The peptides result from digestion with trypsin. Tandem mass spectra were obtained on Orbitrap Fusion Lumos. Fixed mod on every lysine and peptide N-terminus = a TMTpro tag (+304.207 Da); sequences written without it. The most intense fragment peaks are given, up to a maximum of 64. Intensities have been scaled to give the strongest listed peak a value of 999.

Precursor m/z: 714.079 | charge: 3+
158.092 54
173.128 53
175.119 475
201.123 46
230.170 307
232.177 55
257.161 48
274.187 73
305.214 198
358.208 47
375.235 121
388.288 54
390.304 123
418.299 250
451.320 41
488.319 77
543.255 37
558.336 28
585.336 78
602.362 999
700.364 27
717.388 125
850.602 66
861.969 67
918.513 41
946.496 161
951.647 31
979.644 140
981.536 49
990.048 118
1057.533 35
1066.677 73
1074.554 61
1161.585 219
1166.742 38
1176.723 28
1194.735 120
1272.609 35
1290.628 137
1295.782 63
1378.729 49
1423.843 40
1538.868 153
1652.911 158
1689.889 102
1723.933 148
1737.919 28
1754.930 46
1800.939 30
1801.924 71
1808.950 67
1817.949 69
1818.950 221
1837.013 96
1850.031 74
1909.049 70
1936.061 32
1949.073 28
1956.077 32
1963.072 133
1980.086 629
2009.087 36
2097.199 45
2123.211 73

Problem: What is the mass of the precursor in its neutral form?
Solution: The neutral mass is 2139.215 Da, from (m/z − 1.00728) × 3.

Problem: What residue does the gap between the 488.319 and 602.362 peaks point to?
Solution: The gap equals 114.043 and corresponds to asparagine (N), which has a residue mass of 114.043.

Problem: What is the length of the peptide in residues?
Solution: 13 residues.

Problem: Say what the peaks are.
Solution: y5 = 602.362, y1 = 175.119, b1 = 418.299, y10 = 1161.585, tag ion = 305.214, y8 = 946.496, b9 = 1652.911, b8 = 1538.868, b3 = 979.644, y11 = 1290.628, y6 = 717.388, a1 = 390.304, y3 = 375.235, b5 = 1194.735, y5-NH3 = 585.336, y4 = 488.319, b11-NH3 = 1850.031, b4 = 1066.677, y2 = 274.187, y12^2+ = 861.969, b2 = 850.602, b6 = 1295.782, y9 = 1074.554, y1-NH3 = 158.092, internal-TV-CO = 173.128, y2-NH3 = 257.161, y3-NH3 = 358.208, internal-TV = 201.123, b7 = 1423.843, a5 = 1166.742, y11-H2O = 1272.609, y9-NH3 = 1057.533, a3 = 951.647, b12-NH3 = 1949.073, b5-H2O = 1176.723, y6-NH3 = 700.364

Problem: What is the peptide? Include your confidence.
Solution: LKESQTQDNITVR, probability 99%

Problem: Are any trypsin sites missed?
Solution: Count: 1. Location: after K2.